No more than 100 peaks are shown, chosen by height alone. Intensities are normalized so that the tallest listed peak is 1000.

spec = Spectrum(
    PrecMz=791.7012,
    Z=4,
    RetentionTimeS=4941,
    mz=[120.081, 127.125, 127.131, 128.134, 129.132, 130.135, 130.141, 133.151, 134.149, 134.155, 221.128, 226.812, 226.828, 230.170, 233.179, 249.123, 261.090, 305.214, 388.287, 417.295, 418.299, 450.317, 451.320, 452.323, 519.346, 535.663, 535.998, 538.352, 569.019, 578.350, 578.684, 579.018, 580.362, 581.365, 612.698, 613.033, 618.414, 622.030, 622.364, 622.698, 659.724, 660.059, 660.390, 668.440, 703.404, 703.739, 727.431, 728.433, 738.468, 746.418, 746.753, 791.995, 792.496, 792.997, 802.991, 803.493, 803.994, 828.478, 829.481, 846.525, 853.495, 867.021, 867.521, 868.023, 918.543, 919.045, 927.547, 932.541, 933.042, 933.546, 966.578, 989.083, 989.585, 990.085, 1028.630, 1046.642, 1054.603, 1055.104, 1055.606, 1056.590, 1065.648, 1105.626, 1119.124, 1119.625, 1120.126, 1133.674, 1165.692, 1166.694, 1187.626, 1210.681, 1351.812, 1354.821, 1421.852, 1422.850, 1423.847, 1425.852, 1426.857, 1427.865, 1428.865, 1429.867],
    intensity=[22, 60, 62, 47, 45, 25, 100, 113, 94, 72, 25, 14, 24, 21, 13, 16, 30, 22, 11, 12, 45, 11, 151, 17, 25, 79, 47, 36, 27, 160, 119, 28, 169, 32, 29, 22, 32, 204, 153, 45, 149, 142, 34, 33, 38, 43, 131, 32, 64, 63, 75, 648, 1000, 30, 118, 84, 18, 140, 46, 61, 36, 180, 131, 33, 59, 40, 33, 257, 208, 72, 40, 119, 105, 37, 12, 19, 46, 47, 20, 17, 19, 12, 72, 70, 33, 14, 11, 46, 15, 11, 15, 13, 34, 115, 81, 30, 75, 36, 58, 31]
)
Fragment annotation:
451.320 y1
580.362 y2
727.431 y3
828.478 y4
927.547 y5
1056.590 y6
1187.626 y7
668.440 b6^2
802.991 b9^2
535.663 b9^3
867.021 b10^2
578.350 b10^3
932.541 b11^2
622.030 b11^3
989.083 b12^2
659.724 b12^3
1054.603 b13^2
703.404 b13^3
1119.124 b14^2
746.418 b14^3
221.128 internal-TF-CO
249.123 internal-TF
261.090 internal-ME
120.081 immonium F
305.214 cleaved tag
127.125 reporter
127.131 reporter
128.134 reporter
129.132 reporter
130.135 reporter
130.141 reporter
133.151 reporter
134.149 reporter
134.155 reporter
452.323 y1+i
535.998 b9^3+i
578.684 b10^3+i
579.018 b10^3+2i
581.365 y2+i
622.364 b11^3+i
622.698 b11^3+2i
660.059 b12^3+i
660.390 b12^3+2i
703.739 b13^3+i
728.433 y3+i
746.753 b14^3+i
803.493 b9^2+i
803.994 b9^2+2i
829.481 y4+i
867.521 b10^2+i
868.023 b10^2+2i
933.042 b11^2+i
933.546 b11^2+2i
989.585 b12^2+i
990.085 b12^2+2i
1055.104 b13^2+i
1055.606 b13^2+2i
1119.625 b14^2+i
1120.126 b14^2+2i
Matches:
1. [TMTpro]-FK[TMTpro]RPVVPGDQMIMEVTFEK[TMTpro] (confidence 0.99)
Chemical formula: C126[13C]21H238N28[15N]6O37S2; Precursor mass error: +0.1 ppm; Explained intensity: 61%; Bonds covered: 11 of 18; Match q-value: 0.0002; Precursor neutral mass: 3162.776 Da; Order not shown by the fragments: F1-V6, P7-D9
Apparently also in the isolation window: [TMTpro]-LTVLDSLSK[TMTpro] [z=2] - b2 519.346, y2 538.352, b3 618.414, y4 738.468, b5 846.525, y5 853.495, y6 966.578, b7 1046.642, y7 1065.648, b8 1133.674, y8 1166.694

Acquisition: Proteolysis was carried out with trypsin. Measured on Orbitrap Fusion Lumos.